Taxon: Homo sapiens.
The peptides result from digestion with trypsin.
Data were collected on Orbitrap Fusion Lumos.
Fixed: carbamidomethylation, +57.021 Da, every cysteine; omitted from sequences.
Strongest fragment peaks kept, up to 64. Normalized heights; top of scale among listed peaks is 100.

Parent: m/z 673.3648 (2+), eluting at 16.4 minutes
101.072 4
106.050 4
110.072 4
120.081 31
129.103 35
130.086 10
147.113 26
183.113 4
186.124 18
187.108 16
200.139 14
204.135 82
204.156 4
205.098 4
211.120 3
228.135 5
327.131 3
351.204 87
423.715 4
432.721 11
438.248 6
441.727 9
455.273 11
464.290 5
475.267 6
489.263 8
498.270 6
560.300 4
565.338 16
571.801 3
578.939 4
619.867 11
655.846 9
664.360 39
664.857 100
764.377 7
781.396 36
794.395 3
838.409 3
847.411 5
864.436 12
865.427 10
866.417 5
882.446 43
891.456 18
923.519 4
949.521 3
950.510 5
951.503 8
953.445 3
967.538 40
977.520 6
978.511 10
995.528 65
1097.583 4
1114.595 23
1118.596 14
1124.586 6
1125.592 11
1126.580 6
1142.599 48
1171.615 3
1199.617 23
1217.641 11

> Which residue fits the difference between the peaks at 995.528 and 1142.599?
The residue matching the gap of 147.071 is phenylalanine (F), residue mass 147.068.

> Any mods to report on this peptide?
No, nothing to report.

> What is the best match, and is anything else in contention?
QVARPGGDTIFGK
Est. probability: 99%
Also possible: none found

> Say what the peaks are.
101.072 a1; 120.081 immonium F; 129.103 y1-18; 130.086 y1-17; 147.113 y1; 186.124 y2-18; 187.108 y2-17; 200.139 a2; 204.135 y2; 205.098 int(FG); 228.135 b2; 327.131 int(PGGD); 351.204 y3; 432.721 b9-18(2+); 438.248 b4-17; 441.727 b9(2+); 455.273 b4; 464.290 y4; 489.263 b10-18(2+); 498.270 b10(2+); 565.338 y5; 571.801 b11(2+); 664.360 p-18(2+); 664.857 p-17(2+); 764.377 b8-17; 781.396 b8; 794.395 y8; 864.436 b9-18; 865.427 b9-17; 882.446 b9; 891.456 y9; 967.538 a10; 977.520 b10-18; 978.511 b10-17; 995.528 b10; 1114.595 a11; 1118.596 y11; 1124.586 b11-18; 1142.599 b11; 1199.617 b12

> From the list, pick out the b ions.
b2, b4, b8, b9, b10, b11 and b12.